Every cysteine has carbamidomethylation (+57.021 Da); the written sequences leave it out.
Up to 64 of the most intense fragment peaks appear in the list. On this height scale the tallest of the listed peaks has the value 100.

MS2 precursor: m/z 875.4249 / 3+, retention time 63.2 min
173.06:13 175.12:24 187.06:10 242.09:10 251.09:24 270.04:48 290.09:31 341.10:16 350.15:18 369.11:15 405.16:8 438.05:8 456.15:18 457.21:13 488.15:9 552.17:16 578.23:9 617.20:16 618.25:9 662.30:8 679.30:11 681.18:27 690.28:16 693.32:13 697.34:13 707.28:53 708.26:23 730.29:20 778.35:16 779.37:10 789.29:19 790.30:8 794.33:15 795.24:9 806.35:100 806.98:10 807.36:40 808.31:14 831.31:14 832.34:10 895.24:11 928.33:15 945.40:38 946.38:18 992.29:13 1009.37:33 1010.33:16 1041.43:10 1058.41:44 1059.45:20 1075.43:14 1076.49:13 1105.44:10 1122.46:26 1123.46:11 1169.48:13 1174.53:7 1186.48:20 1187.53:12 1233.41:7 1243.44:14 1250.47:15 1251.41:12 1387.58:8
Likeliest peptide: LHVNNEVPGDVSLQLNTLEM(ox)DDR [confident]
Mods: oxidation on M20 | Chemical formula: C109H178N32O41S | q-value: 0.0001 | Precursor neutral mass: 2623.253 Da
Labelled peaks:
mz,ion
175.12,y1
251.09,b2
290.09,y2
341.10,y5^2
350.15,b3
405.16,y3
552.17,y4
578.23,b5
681.18,y5
690.28,b6-NH3
707.28,b6
708.26,b6+i
778.35,a7
789.29,b7-NH3
790.30,b7-NH3+i
794.33,y6
795.24,y6+i
806.35,b7
895.24,y7
1009.37,y8
1010.33,y8+i
1058.41,b10-NH3
1059.45,b10-NH3+i
1075.43,b10
1105.44,y9-NH3
1122.46,y9
1123.46,y9+i
1174.53,b11
1233.41,y10-NH3
1250.47,y10
1251.41,y10+i

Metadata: Cleaved with trypsin. For these spectra the fragmentation method was HCD. Fragment m/z values are accurate only to about 0.5.